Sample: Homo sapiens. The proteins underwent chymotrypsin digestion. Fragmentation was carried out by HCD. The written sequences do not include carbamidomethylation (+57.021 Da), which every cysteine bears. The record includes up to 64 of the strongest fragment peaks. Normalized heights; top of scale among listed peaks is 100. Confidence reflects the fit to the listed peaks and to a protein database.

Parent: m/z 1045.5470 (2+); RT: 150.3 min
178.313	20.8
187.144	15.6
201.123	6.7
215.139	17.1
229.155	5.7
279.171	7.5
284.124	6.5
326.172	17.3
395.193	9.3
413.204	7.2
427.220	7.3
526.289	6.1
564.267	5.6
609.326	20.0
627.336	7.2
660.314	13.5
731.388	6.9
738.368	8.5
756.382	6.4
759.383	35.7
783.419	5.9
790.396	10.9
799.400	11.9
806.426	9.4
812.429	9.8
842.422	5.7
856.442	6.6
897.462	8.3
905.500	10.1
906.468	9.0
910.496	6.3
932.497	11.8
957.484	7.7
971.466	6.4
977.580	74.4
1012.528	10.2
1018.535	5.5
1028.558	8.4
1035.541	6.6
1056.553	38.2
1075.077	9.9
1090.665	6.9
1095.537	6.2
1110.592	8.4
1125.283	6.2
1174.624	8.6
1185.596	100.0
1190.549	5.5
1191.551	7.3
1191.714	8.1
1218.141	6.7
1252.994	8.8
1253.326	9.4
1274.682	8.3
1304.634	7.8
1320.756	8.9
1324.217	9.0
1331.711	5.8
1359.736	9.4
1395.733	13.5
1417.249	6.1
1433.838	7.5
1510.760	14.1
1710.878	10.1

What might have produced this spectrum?
TIECRVPTVEPLDSLTLF - 99%

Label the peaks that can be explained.
a2 187.144, internal TV 201.123, b2 215.139, y2 279.171, b3-H2O 326.172, internal PLDS 413.204, internal PTVE 427.220, internal PLDSL 526.289, internal PLDSLT 627.336, b5 660.314, a6 731.388, b6 759.383, b14-H2O 2+ 790.396, b14 2+ 799.400, b7 856.442, b16-H2O 2+ 897.462, y8 905.500, b16 2+ 906.468, b8 957.484, a9 1028.558, b9 1056.553, b10 1185.596, y12 1331.711, b12 1395.733, b13 1510.760, b15 1710.878

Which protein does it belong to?
Intercellular adhesion molecule 2 (ICAM2, P13598), residues 131 to 148.

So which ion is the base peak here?
The peak at m/z 1185.596 comes from b10, that is, the first 10 residues (TIECRVPTVE), charge 1+.

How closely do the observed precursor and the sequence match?
The calculated value is m/z 1045.5455, and the resulting error is +1.4 ppm.